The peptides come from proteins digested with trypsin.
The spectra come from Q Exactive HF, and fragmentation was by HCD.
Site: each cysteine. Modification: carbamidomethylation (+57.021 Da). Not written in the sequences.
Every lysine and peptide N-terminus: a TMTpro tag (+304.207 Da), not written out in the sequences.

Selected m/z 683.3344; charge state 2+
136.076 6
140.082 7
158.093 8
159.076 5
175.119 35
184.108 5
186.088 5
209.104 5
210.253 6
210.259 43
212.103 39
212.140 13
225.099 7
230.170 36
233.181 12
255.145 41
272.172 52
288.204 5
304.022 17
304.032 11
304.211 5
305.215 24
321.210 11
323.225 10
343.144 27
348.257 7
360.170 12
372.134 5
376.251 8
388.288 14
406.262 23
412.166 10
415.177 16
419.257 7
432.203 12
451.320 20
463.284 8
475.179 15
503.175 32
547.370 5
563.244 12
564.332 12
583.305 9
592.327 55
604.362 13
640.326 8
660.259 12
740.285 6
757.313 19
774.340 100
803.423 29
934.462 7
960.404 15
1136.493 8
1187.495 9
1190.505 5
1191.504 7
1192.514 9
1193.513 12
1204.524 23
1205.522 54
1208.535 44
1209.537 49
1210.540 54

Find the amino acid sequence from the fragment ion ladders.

Precursor m/z 683.3344 at 2+ works out to 1364.654 Da neutral mass.

y-ion ladder, read starting at the C-terminus, from H2O plus a proton (19.018):
y1 175.119: +156.101 = R
y2 272.172: +97.053 = P
y3 432.203: +160.031 = C(+57.02)
y4 563.244: +131.041 = M
y6 774.340: +211.096 = possibly N + P
y(n) 960.404: +186.064 = possibly W, or A + D, or E + G
MH+ - last y ion: 405.26 = T with the terminal +304.21

b fragments, read from the N-terminus, starting with one proton (1.007):
b1 406.262: +405.255 = T with the terminal +304.21
b2 463.284: +57.022 = G
b3 592.327: +129.043 = E
b5 803.423: +211.096 = possibly N + P
b6 934.462: +131.039 = M
MH+ less water exceeds the last b ion by 413.19, corresponding to a gap, left open

The steps fix TGE<gap 211.096>MCPR, where a mass stands for residues that they leave open.

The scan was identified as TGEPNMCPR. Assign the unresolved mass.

211.096 Da is PN, whose residues add up to 211.096.
The peptide's calculated mass is 1364.650 Da.

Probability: 99%
Fragment annotation:
158.093  y1-NH3
175.119  y1
255.145  y2-NH3
272.172  y2
305.215  tag ion
343.144  int(PNM)
406.262  b1
415.177  y3-NH3
432.203  y3
463.284  b2
503.175  int(PNMC)
563.244  y4
564.332  a3
592.327  b3
660.259  y5-NH3
757.313  y6-NH3
774.340  y6
803.423  b5
934.462  b6
960.404  y8